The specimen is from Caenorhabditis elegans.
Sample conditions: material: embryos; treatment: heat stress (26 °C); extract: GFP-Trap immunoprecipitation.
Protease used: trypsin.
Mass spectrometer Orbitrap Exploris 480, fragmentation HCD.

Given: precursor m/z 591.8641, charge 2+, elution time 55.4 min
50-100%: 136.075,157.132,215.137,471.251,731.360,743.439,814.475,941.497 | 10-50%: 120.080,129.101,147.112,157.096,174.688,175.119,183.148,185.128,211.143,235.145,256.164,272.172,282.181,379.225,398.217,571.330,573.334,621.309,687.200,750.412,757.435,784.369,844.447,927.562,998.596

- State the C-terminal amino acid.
  The residue is arginine (R).

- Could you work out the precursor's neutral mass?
  Mass (neutral) 1181.714 Da, computed as (m/z − 1.00728) × 2.

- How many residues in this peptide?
  It contains 12 residues.

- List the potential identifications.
    ALALAGLEVLGR	0.99

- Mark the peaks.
  175.119 [y1+], 573.334 [y5+], 743.439 [y7+], 814.475 [y8+], 927.562 [y9+], 998.596 [y10+], 185.128 [b2+], 256.164 [b3+], 157.132 [a2+]